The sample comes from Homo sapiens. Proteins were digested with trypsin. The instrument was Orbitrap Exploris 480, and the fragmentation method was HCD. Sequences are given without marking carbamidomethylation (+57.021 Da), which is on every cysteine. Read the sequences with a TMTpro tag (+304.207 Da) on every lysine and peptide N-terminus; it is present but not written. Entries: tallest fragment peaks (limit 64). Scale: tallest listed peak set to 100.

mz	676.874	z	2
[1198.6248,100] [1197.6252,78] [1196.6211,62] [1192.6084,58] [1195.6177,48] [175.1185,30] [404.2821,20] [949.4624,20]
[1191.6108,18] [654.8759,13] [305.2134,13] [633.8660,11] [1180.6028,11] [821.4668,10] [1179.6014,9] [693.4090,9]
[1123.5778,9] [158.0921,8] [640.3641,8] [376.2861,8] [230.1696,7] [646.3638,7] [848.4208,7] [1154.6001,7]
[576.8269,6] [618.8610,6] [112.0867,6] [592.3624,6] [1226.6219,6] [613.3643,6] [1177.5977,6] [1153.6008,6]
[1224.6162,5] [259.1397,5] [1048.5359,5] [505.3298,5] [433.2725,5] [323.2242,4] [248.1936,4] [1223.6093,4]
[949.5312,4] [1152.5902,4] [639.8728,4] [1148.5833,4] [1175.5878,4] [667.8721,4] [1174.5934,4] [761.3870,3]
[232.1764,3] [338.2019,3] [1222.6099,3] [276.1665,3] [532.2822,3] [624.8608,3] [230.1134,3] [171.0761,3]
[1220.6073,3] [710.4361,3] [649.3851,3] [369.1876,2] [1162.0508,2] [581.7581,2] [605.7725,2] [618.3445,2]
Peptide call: VTSTQQQTR (99%)
Modifications: only the fixed ones | Chemical formula: C49[13C]7H98N16[15N]2O20 | Theoretical neutral mass: 1351.7380 Da | Explained intensity: 23% | Cleavages seen: 8 of 8 | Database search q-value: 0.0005 | From protein: Paxillin (PXN, P49023) | Protein positions: 248-256 | Taxon: Homo sapiens | Order taken from the database: none
Fragment annotation: 112.0867 imm. R-NH3, 158.0921 y1-NH3+, 175.1185 y1+, 259.1397 y2-NH3+, 276.1665 y2+, 305.2134 intact tag, 376.2861 a1+, 404.2821 b1+, 505.3298 b2+, 532.2822 y4+, 592.3624 b3+, 667.8721 precursor-H2O++, 693.4090 b4+, 761.3870 y6+, 821.4668 b5+, 848.4208 y7+, 949.4624 y8+, 949.5312 b6+